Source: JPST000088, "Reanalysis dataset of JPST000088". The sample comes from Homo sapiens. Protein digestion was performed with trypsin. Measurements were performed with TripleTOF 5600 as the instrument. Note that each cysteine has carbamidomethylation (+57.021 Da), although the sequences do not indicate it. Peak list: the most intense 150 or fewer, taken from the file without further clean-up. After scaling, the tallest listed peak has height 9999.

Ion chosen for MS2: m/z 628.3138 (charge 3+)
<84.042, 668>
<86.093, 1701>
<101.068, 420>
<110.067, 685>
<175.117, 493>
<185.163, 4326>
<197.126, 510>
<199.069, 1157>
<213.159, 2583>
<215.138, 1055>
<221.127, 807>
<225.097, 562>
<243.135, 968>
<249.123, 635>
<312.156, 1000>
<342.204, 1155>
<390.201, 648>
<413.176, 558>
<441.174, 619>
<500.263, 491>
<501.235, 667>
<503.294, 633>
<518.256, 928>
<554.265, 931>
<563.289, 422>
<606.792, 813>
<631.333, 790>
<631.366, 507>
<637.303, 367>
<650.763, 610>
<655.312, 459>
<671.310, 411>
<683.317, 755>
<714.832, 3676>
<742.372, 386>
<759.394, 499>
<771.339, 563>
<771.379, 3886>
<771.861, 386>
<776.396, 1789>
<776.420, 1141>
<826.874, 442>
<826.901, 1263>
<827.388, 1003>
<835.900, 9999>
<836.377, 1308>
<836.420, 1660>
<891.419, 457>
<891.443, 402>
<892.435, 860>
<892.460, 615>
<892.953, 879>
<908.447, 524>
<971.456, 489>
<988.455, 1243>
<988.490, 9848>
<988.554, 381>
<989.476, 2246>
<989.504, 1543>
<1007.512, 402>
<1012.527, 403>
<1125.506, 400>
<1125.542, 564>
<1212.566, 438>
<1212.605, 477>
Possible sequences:
* VLELSESHPDSGEQTVR (confident, 99%)
Calculated monoisotopic mass: 1881.9068 Da
Explained intensity: 48%
Bonds covered: 12 of 16
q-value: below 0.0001
Source protein: Platelet-derived growth factor receptor beta (PDGFRB, P09619)
Taxon: Homo sapiens
What each peak is: 175.117 is y1, 185.163 is a2, 213.159 is b2, 243.135 is internal LE, 342.204 is b3, 441.174 is internal SESH, 503.294 is y4, 554.265 is b10^2, 606.792 is y11^2, 671.310 is y12^2, 714.832 is y13^2, 771.379 is y14^2, 776.396 is y7, 826.874 is y15-H2O^2, 827.388 is y15-NH3^2, 835.900 is y15^2, 891.419 is y8, 892.435 is y16^2, 971.456 is y9-NH3, 988.455 is y9, 1125.542 is y10, 1212.566 is y11